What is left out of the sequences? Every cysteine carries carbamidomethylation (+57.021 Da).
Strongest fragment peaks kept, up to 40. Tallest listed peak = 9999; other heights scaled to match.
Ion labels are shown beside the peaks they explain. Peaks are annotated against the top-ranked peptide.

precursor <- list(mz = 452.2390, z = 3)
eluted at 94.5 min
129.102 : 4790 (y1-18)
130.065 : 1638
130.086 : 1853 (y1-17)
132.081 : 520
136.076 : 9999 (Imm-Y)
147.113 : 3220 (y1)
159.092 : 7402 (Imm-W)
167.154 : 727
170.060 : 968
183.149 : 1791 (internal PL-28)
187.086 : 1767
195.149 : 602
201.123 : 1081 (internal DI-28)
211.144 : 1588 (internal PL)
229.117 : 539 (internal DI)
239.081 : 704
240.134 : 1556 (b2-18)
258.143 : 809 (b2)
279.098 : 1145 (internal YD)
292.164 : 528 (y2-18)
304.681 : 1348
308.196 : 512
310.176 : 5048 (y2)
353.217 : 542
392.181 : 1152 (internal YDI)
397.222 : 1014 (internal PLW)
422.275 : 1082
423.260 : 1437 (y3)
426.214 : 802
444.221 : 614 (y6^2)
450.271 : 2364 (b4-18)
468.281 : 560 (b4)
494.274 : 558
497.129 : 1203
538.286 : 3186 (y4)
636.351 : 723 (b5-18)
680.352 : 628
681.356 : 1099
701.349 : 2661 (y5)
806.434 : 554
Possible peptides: {"EKPLWYDIYK": "very strong, 99%"}
Mods: none | Molecular formula: C67H95N13O17 | Theoretical neutral mass: 1353.6969 Da | Error: -1.3 ppm | Intensity explained: 78% | Protein's organism: Mus musculus

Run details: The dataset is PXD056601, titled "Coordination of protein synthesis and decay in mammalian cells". Organism(s): Mus musculus. Proteins were digested with trypsin. Spectra from Orbitrap Exploris 480, fragmentation method HCD.